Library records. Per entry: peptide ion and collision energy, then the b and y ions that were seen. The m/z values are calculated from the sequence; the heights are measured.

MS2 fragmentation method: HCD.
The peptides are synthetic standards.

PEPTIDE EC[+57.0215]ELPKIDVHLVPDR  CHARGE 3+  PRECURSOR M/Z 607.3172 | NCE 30
175.119	26	y1
290.081	19	b2
368.709	31	y6++
387.199	35	y3
418.243	54	y7++
419.123	19	b3
475.756	2	y8++
486.267	41	y4
532.207	3	b4
532.298	7	y9++
596.346	8	y10++
599.351	64	y5
611.300	11	b10++
644.872	100	y11++
667.842	4	b11++
701.414	17	y12++
717.376	2	b12++
736.410	15	y6
765.936	21	y13++
835.478	5	y7
845.951	4	y14++
950.505	9	y8
985.466	18	b8
1063.589	8	y9
1084.534	7	b9
1288.737	1	y11

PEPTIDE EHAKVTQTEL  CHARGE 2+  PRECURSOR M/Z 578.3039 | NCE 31
132.102	28	y1
261.145	12	y2
267.109	100	b2
338.146	28	b3
362.192	15	y3
397.711	8	b7++
448.235	39	b8++
466.241	12	b4
490.251	15	y4
512.757	36	b9++
513.783	20	y9++
565.309	30	b5
666.357	18	b6
794.416	26	b7
818.462	16	y7
889.499	46	y8
895.463	23	b8
1024.506	11	b9

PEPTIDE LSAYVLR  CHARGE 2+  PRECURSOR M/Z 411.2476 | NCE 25
175.119	6	y1
201.123	30	b2
272.160	2	b3
275.671	2	y4++
288.203	7	y2
311.190	2	y5++
354.706	1	y6++
387.271	20	y3
435.224	1	b4
534.292	1	b5
550.335	38	y4
621.372	100	y5
708.404	93	y6

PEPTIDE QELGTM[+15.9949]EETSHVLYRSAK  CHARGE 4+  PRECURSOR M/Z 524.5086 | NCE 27
147.113	5	y1
218.150	1	y2
258.108	15	b2
305.182	1	y3
325.191	3	y8+++
369.219	3	y6++
371.193	4	b3
387.884	4	y10+++
418.753	4	y7++
428.214	3	b4
430.898	3	y11+++
461.283	2	y4
473.912	3	y12+++
487.283	15	y8++
522.924	46	y13+++
529.262	11	b5
530.799	21	y9++
556.607	27	y14+++
575.614	58	y15+++
581.322	76	y10++
613.309	47	y16+++
624.346	8	y5
645.844	54	y11++
650.307	7	b17+++
656.323	1	y17+++
676.297	5	b6
710.365	100	y12++
737.430	15	y6
783.883	26	y13++
805.340	3	b7
834.406	3	y14++
836.499	5	y7
862.917	11	y15++

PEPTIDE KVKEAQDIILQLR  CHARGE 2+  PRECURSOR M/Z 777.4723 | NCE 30
175.119	27	y1
228.171	12	b2
288.203	11	y2
356.266	11	b3
416.262	8	y3
485.308	7	b4
529.346	16	y4
556.345	11	b5
642.430	20	y5
663.891	100	y11++
684.404	6	b6
713.425	34	y12++
755.514	25	y6
799.431	11	b7
870.541	25	y7
912.515	5	b8
998.599	27	y8
1025.599	8	b9
1069.636	51	y9
1198.679	48	y10
1326.774	15	y11

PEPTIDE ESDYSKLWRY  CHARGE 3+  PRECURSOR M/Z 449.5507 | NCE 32
182.081	14	y1
319.176	1	y4++
338.182	13	y2
383.224	16	y5++
426.740	34	y6++
508.272	26	y7++
524.262	77	y3
565.785	22	y8++
609.301	12	y9++
637.346	100	y4
765.441	20	y5
852.473	36	y6
1015.536	2	y7

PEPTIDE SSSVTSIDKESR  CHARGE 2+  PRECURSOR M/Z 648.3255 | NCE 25
175.071	7	b2
175.119	6	y1
262.103	17	b3
262.151	64	y2
361.172	14	b4
391.194	9	y3
417.719	5	y7++
462.219	13	b5
468.243	31	y8++
517.777	24	y9++
519.289	34	y4
549.251	4	b6
561.293	76	y10++
604.810	19	y11++
634.315	44	y5
662.336	3	b7
747.400	24	y6
777.362	10	b8
834.432	63	y7
905.457	2	b9
935.479	100	y8
1034.500	39	b10
1121.580	11	y10

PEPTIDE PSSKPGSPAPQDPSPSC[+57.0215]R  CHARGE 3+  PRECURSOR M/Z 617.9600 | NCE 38
175.119	4	y1
185.092	8	b2
249.140	1	b5++
260.121	4	y4++
272.124	3	b3
335.150	1	y2
352.163	3	y6++
369.693	2	b8++
400.219	6	b4
405.211	2	b9++
422.182	2	y3
453.738	1	b10++
497.272	1	b5
519.234	21	y4
522.232	3	y9++
554.293	1	b6
575.280	1	b12++
606.266	10	y5
641.325	5	b7
703.319	100	y6
726.830	1	y14++
738.378	1	b8
809.415	12	b9
818.346	9	y7
946.405	3	y8
1034.526	1	b11
1043.458	9	y9
1114.495	1	y10
1149.553	1	b12
1211.547	1	y11
1333.638	1	b14

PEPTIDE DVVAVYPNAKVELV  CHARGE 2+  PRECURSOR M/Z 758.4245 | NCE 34
118.086	5	y1
215.103	80	b2
231.170	14	y2
314.171	81	b3
360.213	1	y3
385.208	100	b4
435.258	6	y8++
484.277	20	b5
516.790	2	y9++
587.376	6	y5
647.340	2	b6
651.377	1	y12++
658.413	4	y6
772.456	4	y7
869.509	22	y8
929.473	1	b9
1032.572	12	y9
1131.641	2	y10
1156.636	2	b11
1202.678	3	y11
1285.679	4	b12
1301.746	1	y12

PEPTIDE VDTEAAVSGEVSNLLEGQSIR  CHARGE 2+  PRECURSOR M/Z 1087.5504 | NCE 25
175.119	9	y1
215.103	1	b2
288.203	5	y2
316.150	2	b3
375.235	18	y3
445.193	3	b4
503.294	5	y4
516.230	9	b5
560.315	32	y5
587.267	49	b6
686.336	34	b7
689.358	26	y6
773.368	10	b8
794.420	1	y15++
802.442	23	y7
829.939	1	y16++
830.389	3	b9
865.458	3	y17++
915.526	9	y8
929.979	2	y18++
959.432	15	b10
980.503	3	y19++
1029.569	16	y9
1058.500	14	b11
1116.601	48	y10
1145.532	4	b12
1215.669	24	y11
1259.575	2	b13
1344.712	10	y12
1372.659	10	b14
1401.733	49	y13
1485.743	6	b15
1488.765	100	y14
1587.834	26	y15
1614.786	5	b16
1658.871	14	y16
1729.908	5	y17
1799.866	4	b18

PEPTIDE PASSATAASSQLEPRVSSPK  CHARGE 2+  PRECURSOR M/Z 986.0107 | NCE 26
244.166	21	y2
331.198	8	y3
414.198	7	b5
515.246	7	b6
586.283	7	b7
657.320	12	b8
770.452	100	y7
864.432	9	b18++
899.495	24	y8
901.966	21	y18++
959.443	7	b11
1012.579	11	y9
1072.527	9	b12
1201.570	51	b13
1227.669	9	y11
1385.738	24	y13
1727.856	6	b18

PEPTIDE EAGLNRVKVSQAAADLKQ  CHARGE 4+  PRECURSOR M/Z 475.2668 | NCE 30
147.076	23	y1
201.087	4	b2
252.145	2	y4++
258.108	15	b3
275.171	34	y2
287.663	5	y5++
323.182	2	y6++
388.255	39	y3
484.288	2	b9++
503.282	46	y4
515.780	4	y10++
527.804	31	b10++
566.660	8	y16+++
574.320	100	y5
590.339	6	y17+++
591.833	3	b11++
627.352	7	b12++
645.357	28	y6
662.870	2	b13++
716.394	5	y7
740.405	7	b7
755.902	3	b15++
1054.600	1	b10

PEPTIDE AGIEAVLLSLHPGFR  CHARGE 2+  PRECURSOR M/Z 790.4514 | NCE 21
175.119	13	y1
242.150	6	b3
371.193	7	b4
379.209	7	y3
442.230	23	b5
476.262	100	y4
541.298	42	b6
569.840	7	y10++
605.359	12	y11++
613.320	81	y5
654.382	38	b7
669.880	19	y12++
726.405	34	y6
767.466	30	b8
813.437	92	y7
854.498	15	b9
926.521	55	y8
967.582	6	b10
1039.605	59	y9
1104.641	71	b11
1138.673	16	y10
1209.710	6	y11

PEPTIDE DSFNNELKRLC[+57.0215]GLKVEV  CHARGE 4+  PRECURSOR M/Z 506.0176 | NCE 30
118.086	14	y1
203.066	12	b2
247.129	2	y2
322.703	2	y6++
519.964	6	y13+++
537.310	6	y9++
557.979	53	y14+++
607.001	100	y15+++
636.012	15	y16+++
644.398	32	y6
657.900	4	y11++
722.421	6	y12++
779.443	7	y13++
836.464	4	y14++